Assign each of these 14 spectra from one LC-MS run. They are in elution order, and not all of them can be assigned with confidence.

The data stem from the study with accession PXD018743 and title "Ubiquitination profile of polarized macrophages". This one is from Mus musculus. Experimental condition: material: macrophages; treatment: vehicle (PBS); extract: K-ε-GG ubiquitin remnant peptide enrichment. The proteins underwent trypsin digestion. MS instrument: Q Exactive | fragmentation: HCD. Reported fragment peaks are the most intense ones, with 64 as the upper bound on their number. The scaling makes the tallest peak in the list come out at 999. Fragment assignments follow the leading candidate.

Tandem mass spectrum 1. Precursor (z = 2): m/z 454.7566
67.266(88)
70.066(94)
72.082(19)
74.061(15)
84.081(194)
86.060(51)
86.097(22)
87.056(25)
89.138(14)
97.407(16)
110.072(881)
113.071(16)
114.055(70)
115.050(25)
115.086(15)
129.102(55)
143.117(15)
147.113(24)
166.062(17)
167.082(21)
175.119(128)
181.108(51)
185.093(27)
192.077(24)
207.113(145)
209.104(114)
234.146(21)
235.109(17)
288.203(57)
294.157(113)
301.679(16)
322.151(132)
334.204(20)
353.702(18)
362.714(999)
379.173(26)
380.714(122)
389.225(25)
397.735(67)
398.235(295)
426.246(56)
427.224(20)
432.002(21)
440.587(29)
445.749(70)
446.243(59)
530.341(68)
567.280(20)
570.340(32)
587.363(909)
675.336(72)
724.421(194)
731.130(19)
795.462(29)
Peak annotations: 86.060 a1, 86.097 L/I immonium, 110.072 H immonium, 114.055 b1, 167.082 b2-H2O, 175.119 y1, 181.108 internal AH-CO, 185.093 b2, 209.104 internal AH, 288.203 y2, 294.157 a3, 322.151 b3, 362.714 y5(2+), 379.173 b4, 398.235 y6(2+), 445.749 precursor-H2O(2+), 446.243 precursor-NH3(2+), 530.341 y3, 570.340 y4-NH3, 587.363 y4, 724.421 y5, 795.462 y6
Rank 1: [+42.0106]-AAHGK[+114.0429]LR (confidence 99%)
Bond coverage: 6 of 6
Measured neutral mass: 907.499 Da

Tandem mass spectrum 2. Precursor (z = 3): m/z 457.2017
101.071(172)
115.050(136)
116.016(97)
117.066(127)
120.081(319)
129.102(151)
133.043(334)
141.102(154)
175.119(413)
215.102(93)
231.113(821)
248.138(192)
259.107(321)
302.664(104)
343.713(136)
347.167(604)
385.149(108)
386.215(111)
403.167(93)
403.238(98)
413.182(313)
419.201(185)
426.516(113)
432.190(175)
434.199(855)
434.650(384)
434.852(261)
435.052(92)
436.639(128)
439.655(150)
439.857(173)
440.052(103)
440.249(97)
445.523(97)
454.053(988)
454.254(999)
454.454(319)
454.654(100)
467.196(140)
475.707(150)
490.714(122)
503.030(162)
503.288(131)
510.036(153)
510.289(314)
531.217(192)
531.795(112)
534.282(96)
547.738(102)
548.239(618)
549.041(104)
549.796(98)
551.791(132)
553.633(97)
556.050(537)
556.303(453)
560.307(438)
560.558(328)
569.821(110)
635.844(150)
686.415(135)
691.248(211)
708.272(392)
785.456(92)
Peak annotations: 101.071 a1, 120.081 F immonium, 133.043 C(cam) immonium, 175.119 y1, 248.138 a2, 259.107 b2-NH3, 347.167 y3, 434.199 y4, 467.196 y7-NH3(2+), 475.707 y7(2+), 531.217 y5-NH3, 547.738 y9(2+), 548.239 y5, 691.248 y6-NH3, 708.272 y6
Rank 1: QFGSK[+114.0429]C[+57.0215]NSGDR (confidence 99%)
Bond coverage: 7 of 10
Measured neutral mass: 1368.583 Da

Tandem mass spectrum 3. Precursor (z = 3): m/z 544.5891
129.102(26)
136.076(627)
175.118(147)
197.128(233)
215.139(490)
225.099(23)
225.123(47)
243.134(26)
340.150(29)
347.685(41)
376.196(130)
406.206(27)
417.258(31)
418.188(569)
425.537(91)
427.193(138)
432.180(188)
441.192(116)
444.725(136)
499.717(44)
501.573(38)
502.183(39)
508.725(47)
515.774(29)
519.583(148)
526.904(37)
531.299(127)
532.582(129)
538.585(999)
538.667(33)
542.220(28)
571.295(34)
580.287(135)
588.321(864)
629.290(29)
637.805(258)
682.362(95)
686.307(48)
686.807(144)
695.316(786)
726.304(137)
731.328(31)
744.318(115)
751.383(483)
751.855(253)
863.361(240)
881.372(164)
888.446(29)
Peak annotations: 136.076 Y immonium, 175.118 y1, 215.139 a2, 225.123 b2-H2O, 243.134 b2, 340.150 b3-H2O, 376.196 y5(2+), 417.258 y2, 425.537 y9(3+), 432.180 b7-H2O(2+), 441.192 b7(2+), 444.725 y6(2+), 501.573 y11(3+), 531.299 y3, 538.585 precursor-H2O(3+), 571.295 y4-NH3, 580.287 y8(2+), 588.321 y4, 629.290 b5, 637.805 y9(2+), 686.307 y10-H2O(2+), 686.807 y10-NH3(2+), 695.316 y10(2+), 726.304 b6-H2O, 744.318 b6, 751.383 y5, 751.855 y11(2+), 863.361 b7-H2O, 881.372 b7, 888.446 y6
Rank 1: ELDDRDHYGNK[+114.0429]R (confidence 99%)
Bond coverage: 11 of 11
Measured neutral mass: 1630.745 Da

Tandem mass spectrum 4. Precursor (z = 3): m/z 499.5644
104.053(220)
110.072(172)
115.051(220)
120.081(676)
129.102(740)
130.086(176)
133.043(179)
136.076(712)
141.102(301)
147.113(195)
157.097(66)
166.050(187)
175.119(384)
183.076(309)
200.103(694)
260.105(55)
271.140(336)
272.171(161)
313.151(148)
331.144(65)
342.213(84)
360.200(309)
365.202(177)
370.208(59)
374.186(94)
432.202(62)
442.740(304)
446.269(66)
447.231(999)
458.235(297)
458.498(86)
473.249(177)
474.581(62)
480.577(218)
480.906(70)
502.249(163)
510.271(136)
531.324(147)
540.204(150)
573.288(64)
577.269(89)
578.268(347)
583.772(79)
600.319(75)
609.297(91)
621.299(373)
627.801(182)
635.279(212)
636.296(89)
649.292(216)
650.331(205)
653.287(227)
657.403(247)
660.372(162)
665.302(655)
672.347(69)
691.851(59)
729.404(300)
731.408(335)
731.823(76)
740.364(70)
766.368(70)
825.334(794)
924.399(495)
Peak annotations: 104.053 M immonium, 133.043 C(cam) immonium, 175.119 y1, 183.076 b2-NH3, 200.103 b2, 331.144 b3, 360.200 y3, 447.231 y4, 573.288 b4, 578.268 y5, 583.772 y9(2+), 649.292 y10(2+), 665.302 y6, 672.347 b5, 825.334 y7, 924.399 y8
Rank 1: AQMK[+114.0429]VC[+57.0215]SMSGQR (confidence 99%)
Bond coverage: 9 of 11
Measured neutral mass: 1495.671 Da

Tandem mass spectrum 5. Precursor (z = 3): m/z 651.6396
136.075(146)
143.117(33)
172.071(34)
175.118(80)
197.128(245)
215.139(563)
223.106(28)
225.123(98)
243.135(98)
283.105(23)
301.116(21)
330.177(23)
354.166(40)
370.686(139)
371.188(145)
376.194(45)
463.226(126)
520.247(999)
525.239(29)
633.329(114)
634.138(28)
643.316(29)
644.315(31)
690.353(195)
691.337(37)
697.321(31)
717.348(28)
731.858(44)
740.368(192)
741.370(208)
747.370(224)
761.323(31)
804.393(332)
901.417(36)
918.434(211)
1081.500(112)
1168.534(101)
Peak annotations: 136.075 Y immonium, 172.071 internal GN, 175.118 y1, 215.139 a2, 225.123 b2-H2O, 243.135 b2, 283.105 internal EGN-H2O, 301.116 internal EGN, 330.177 internal K[+114.0429]S, 354.166 b3-H2O, 376.194 y3, 463.226 y4, 520.247 y5, 633.329 y6, 690.353 y7, 697.321 y13-NH3(2+), 747.370 y8, 804.393 y9, 901.417 y10-NH3, 918.434 y10, 1081.500 y11, 1168.534 y12
Rank 1: EIEGNK[+114.0429]SYNGGGIGSSNR (confidence 99%)
Bond coverage: 12 of 17
Measured neutral mass: 1951.897 Da

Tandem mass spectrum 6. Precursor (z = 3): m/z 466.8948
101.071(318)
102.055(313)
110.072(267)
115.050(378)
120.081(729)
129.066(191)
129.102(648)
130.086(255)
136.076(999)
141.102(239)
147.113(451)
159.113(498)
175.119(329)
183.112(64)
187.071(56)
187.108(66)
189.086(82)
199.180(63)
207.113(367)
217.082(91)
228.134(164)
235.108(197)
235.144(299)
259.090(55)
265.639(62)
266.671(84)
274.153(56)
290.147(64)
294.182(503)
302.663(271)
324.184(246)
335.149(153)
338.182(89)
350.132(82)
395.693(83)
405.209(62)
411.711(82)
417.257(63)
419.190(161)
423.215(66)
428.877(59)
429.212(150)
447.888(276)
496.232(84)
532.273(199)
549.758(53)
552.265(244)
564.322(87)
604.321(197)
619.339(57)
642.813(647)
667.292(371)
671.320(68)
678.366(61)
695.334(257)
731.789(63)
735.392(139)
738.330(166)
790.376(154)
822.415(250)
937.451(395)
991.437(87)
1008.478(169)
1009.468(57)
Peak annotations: 101.071 a2, 120.081 F immonium, 129.066 b2, 136.076 Y immonium, 175.119 y1, 228.134 b3, 274.153 y3-NH3(2+), 350.132 internal YAD, 405.209 internal AVYA, 411.711 y6(2+), 417.257 y2, 447.888 y11(3+), 496.232 y8-NH3(2+), 564.322 y3, 671.320 y11(2+), 678.366 y4, 735.392 y5, 822.415 y6, 937.451 y7, 1008.478 y8
Rank 1: GAVYADSGNFK[+114.0429]R (confidence 99%)
Bond coverage: 11 of 11
Measured neutral mass: 1397.663 Da

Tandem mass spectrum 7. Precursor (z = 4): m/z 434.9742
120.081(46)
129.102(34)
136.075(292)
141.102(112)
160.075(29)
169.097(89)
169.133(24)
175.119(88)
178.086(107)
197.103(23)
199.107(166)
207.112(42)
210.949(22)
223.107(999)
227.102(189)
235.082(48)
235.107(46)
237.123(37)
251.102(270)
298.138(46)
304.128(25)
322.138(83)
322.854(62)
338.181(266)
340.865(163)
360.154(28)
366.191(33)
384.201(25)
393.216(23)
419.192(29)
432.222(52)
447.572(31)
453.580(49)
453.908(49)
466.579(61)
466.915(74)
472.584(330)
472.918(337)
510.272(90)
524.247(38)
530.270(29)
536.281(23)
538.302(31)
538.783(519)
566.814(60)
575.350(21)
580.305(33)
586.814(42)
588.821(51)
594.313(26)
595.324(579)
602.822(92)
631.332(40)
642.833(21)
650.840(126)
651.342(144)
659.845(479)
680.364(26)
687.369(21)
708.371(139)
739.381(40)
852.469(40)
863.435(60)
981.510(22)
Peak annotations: 136.075 Y immonium, 141.102 internal AP-CO, 169.097 internal AP, 175.119 y1, 199.107 internal PE-CO, 207.112 internal YA-CO, 223.107 a2, 227.102 internal PE, 235.107 internal YA, 251.102 b2, 298.138 internal APE, 304.128 b3-H2O, 322.138 b3, 338.181 y2, 419.192 b4, 432.222 y6(2+), 472.584 y11(3+), 472.918 y11(3+) iso1, 510.272 y7(2+), 524.247 y4, 530.270 y8-NH3(2+), 538.783 y8(2+), 586.814 y9-NH3(2+), 595.324 y9(2+), 650.840 y10-H2O(2+), 651.342 y10-H2O(2+) iso1, 659.845 y10(2+), 708.371 y11(2+), 863.435 y6
Rank 1: SYAPELGRPK[+114.0429]GEYR (confidence 99%)
Bond coverage: 10 of 13
Measured neutral mass: 1735.868 Da

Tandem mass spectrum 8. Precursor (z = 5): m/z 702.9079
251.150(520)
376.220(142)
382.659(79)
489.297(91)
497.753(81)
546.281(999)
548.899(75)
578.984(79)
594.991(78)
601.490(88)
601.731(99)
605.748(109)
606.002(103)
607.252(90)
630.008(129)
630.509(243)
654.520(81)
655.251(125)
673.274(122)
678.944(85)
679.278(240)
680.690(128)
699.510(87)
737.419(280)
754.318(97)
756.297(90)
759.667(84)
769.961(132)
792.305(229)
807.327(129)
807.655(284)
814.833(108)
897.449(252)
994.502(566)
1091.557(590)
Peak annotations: 251.150 b2, 376.220 y3, 489.297 y4, 497.753 y8(2+), 546.281 y9(2+), 655.251 b5, 673.274 b16(3+), 699.510 precursor-NH3(5+), 737.419 y6, 792.305 b6, 807.327 b18(3+), 807.655 b18(3+) iso1, 897.449 y7, 994.502 y8, 1091.557 y9
Rank 1: IHEC[+57.0215]DHPVYHSC[+57.0215]HSEEK[+114.0429]C[+57.0215]PPC[+57.0215]TFLTQK (confidence 90%)
Bond coverage: 10 of 26
Measured neutral mass: 3509.503 Da

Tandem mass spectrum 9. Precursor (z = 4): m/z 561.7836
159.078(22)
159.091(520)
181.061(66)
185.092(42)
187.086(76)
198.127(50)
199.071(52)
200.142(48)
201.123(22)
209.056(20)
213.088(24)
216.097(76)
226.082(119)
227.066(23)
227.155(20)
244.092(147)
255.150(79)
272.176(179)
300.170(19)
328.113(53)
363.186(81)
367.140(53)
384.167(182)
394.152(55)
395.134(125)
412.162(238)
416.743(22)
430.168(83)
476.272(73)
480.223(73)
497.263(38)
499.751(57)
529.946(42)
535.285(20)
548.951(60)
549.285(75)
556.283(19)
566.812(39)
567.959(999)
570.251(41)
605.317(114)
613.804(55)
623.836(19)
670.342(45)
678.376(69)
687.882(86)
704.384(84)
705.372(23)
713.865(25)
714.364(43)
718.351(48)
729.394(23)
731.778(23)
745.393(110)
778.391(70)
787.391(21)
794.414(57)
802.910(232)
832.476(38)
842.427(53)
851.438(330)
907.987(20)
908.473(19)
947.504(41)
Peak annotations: 159.091 W immonium, 185.092 internal PD-CO, 201.123 internal IS, 213.088 internal PD, 216.097 a2, 226.082 b2-H2O, 227.066 b2-NH3, 244.092 b2, 272.176 internal WL-CO, 300.170 internal WL, 328.113 internal PDD, 363.186 y3, 412.162 b3-H2O, 416.743 y7(2+), 430.168 b3, 476.272 y4, 497.263 y12(3+), 566.812 y10(2+), 567.959 y14(3+), 570.251 internal PDDK[+114.0429], 605.317 y5, 687.882 y11(2+), 704.384 y6, 745.393 y12(2+), 802.910 y13(2+), 832.476 y7, 842.427 y14-H2O(2+), 851.438 y14(2+), 907.987 y15(2+), 947.504 y8
Rank 1: ENWLPDDK[+114.0429]GKDKVEISEK (confidence 65%); ENWLPDDKGK[+114.0429]DKVEISEK (confidence 30%)
Measured neutral mass: 2243.105 Da

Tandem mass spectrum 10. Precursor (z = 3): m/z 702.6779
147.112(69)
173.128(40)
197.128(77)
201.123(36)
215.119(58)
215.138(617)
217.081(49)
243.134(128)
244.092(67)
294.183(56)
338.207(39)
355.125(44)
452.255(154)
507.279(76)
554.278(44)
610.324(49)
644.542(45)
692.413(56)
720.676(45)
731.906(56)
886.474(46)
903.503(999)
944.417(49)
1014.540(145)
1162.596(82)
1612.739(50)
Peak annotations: 147.112 y1, 173.128 internal LS-CO, 197.128 y3(2+), 201.123 internal LS, 215.138 a2, 217.081 internal SE, 243.134 b2, 244.092 internal EN, 294.183 y2, 338.207 b3-H2O, 452.255 y7(2+), 554.278 b5-H2O, 692.413 y5, 886.474 y7-NH3, 903.503 y7, 944.417 b8, 1014.540 y8-NH3, 1162.596 y9
Rank 1: EILSEENEMQPNGK[+114.0429]VFK (confidence 90%)
Bond coverage: 7 of 16
Measured neutral mass: 2105.012 Da

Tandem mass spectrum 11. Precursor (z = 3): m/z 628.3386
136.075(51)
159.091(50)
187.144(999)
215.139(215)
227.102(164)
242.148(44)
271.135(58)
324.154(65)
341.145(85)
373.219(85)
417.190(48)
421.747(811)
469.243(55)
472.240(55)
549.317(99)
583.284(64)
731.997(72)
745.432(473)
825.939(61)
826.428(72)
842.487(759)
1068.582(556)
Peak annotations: 187.144 a2, 215.139 b2, 227.102 internal PE, 242.148 internal LQ, 324.154 internal PEP, 373.219 y6(2+), 421.747 y7(2+), 469.243 internal K[+114.0429]PE, 472.240 b4, 549.317 y4, 745.432 y6, 825.939 y13-H2O(2+), 826.428 y13-NH3(2+), 842.487 y7, 1068.582 y9
Rank 1: TLQETK[+114.0429]PEPPVNFLR (confidence 90%)
Bond coverage: 6 of 14
Measured neutral mass: 1881.994 Da

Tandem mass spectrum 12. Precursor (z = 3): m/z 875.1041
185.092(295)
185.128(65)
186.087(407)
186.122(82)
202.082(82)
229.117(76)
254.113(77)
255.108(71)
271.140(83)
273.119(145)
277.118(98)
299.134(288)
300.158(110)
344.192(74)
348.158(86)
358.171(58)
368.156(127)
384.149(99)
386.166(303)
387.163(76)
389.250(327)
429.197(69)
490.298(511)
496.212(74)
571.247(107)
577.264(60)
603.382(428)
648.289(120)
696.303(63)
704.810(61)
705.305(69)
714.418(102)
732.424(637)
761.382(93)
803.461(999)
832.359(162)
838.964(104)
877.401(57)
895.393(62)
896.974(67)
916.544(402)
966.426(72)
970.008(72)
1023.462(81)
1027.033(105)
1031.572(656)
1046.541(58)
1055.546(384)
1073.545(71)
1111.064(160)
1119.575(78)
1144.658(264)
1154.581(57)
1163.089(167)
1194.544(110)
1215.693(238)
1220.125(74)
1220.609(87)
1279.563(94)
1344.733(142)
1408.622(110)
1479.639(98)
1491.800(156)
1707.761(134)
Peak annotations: 185.092 b2, 185.128 internal AL, 186.087 internal AN, 186.122 internal GK, 202.082 internal NS, 229.117 internal LD, 255.108 internal ANS-H2O, 271.140 a3, 273.119 internal ANS, 277.118 internal FE, 299.134 b3, 300.158 internal ALD, 344.192 internal TK[+114.0429], 348.158 internal FEA, 358.171 a4, 368.156 b4-H2O, 386.166 b4, 387.163 internal NSQG, 389.250 y2, 429.197 internal EALD, 490.298 y3, 496.212 b5-H2O, 571.247 b6, 603.382 y4, 696.303 b13-NH3(2+), 704.810 b13(2+), 705.305 b13(2+) iso1, 714.418 y5-H2O, 732.424 y5, 803.461 y6, 832.359 b8, 838.964 y14(2+), 916.544 y7, 970.008 y16(2+), 1027.033 y17(2+), 1031.572 y8, 1046.541 y18-H2O(2+), 1055.546 y18(2+), 1111.064 y19-NH3(2+), 1119.575 y19(2+), 1144.658 y9, 1154.581 y20-NH3(2+), 1163.089 y20(2+), 1215.693 y10, 1279.563 b12, 1344.733 y11, 1408.622 b13, 1479.639 b14, 1491.800 y12, 1707.761 b16
Rank 1: [+42.0106]-AANSQGNFDGKFEALDLAELTK[+114.0429]K (confidence 99%)
Bond coverage: 19 of 22
Measured neutral mass: 2622.290 Da

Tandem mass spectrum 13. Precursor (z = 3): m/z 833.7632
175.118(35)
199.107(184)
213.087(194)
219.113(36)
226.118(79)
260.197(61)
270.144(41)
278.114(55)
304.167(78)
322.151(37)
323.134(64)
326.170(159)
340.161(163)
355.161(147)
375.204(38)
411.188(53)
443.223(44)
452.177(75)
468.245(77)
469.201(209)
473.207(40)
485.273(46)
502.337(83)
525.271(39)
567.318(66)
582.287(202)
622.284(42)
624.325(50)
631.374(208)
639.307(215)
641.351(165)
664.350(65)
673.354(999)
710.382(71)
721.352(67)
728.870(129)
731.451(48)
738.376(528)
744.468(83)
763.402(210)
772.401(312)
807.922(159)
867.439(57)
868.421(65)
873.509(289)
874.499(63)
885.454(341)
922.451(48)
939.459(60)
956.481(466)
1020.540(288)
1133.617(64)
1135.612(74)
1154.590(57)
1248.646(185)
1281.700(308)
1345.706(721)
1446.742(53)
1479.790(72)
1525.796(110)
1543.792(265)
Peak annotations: 199.107 internal PT, 213.087 internal PD, 219.113 internal FA, 226.118 internal PQ, 260.197 y2, 270.144 internal APT, 304.167 internal GVF, 322.151 b3-H2O, 323.134 b3-NH3, 326.170 internal PDL, 340.161 b3, 355.161 internal PQE, 375.204 internal GVFA, 411.188 internal PTPD, 452.177 b4-NH3, 468.245 internal PQEL, 469.201 b4, 473.207 internal PDLM[+15.9949], 485.273 internal LEK[+114.0429], 502.337 y3, 567.318 y8(2+), 582.287 b5, 622.284 b6-NH3, 631.374 y4, 639.307 b6, 641.351 y10-CH4SO(2+), 664.350 y10-H2O(2+), 673.354 y10(2+), 710.382 a7, 721.352 b7-NH3, 738.376 b7, 744.468 y5, 763.402 y12-H2O(2+), 772.401 y12(2+), 807.922 y13(2+), 867.439 b8-H2O, 868.421 b8-NH3, 873.509 y6, 885.454 b8, 939.459 b9-NH3, 956.481 b9, 1020.540 y7, 1133.617 y8, 1154.590 b11, 1248.646 y9, 1281.700 y10-CH4SO, 1345.706 y10, 1446.742 y11, 1525.796 y12-H2O, 1543.792 y12
Rank 1: NPQELGVFAPTPDLM[+15.9949]ELEK[+114.0429]IK (confidence 99%)
Bond coverage: 17 of 20
Measured neutral mass: 2498.268 Da

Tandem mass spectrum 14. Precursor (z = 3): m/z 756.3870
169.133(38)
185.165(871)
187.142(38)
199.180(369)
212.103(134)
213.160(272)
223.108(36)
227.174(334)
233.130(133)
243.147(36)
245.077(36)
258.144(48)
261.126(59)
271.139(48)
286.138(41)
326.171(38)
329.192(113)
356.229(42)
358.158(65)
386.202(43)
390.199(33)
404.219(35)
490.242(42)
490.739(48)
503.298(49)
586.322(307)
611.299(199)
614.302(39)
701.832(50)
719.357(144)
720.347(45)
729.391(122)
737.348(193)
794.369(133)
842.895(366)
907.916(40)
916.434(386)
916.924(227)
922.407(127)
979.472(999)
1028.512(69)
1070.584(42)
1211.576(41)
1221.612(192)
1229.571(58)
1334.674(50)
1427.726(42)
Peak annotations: 185.165 a2, 213.160 b2, 245.077 internal ED, 258.144 y2-NH3, 356.229 internal LK[+114.0429], 358.158 internal EDL, 386.202 y3-H2O, 404.219 y3, 490.242 y8(2+), 490.739 y8(2+) iso1, 503.298 internal FLK[+114.0429], 611.299 y9(2+), 719.357 y6, 979.472 y8, 1221.612 y9, 1334.674 y10
Rank 1: LVEDLESFLK[+114.0429]PYSVEEQK (confidence 90%)
Bond coverage: 6 of 17
Measured neutral mass: 2266.139 Da